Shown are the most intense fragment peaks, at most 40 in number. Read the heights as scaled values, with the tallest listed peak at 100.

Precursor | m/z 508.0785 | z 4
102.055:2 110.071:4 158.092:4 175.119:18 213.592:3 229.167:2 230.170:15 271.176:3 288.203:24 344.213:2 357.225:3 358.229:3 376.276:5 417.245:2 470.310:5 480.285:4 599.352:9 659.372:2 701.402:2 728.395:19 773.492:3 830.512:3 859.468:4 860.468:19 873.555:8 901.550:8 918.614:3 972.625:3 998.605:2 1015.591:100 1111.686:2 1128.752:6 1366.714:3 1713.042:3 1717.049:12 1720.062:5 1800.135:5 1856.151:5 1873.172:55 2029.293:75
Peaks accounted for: 102.055 is imm(E); 230.170 is whole tag; 376.276 is y1; 773.492 is b3; 830.512 is b4; 873.555 is a5; 901.550 is b5; 918.614 is y4; 998.605 is b6; 1111.686 is b7; 1128.752 is y6; 2029.293 is p
Best match: [TMT6plex]-K[TMT6plex]GEGAPIQGK[TMT6plex]K[TMT6plex] (prob. 0.90)
Modified residues: a TMT 6/10/11-plex tag on the N-terminus, a TMT 6/10/11-plex tag on K1, a TMT 6/10/11-plex tag on K10 and a TMT 6/10/11-plex tag on K11 | Elemental formula: C80[13C]16H165N19[15N]4O23 | Matched intensity: 29% | Cleavages seen: 6 of 10 | Protein: Ribosome-binding protein 1 (RRBP1, Q9P2E9) | Residues: 539-549 | Organism: Homo sapiens | Order taken from the database: K1-E3, Q8-K10

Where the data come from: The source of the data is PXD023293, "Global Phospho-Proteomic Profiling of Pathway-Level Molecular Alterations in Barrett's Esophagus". The material is from Homo sapiens. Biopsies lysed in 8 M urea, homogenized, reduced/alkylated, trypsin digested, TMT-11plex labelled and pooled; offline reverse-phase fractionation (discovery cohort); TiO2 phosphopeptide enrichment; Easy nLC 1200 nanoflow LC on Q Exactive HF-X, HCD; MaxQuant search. Experimental condition: material: esophageal biopsy; multiplexed: Barrett's esophagus, paired adjacent normal and non-Barrett's control biopsies. Proteolytic enzyme: trypsin. These spectra were measured on Q Exactive HF-X. Where isotope peaks gave a fragment's charge, it was converted to its singly charged m/z.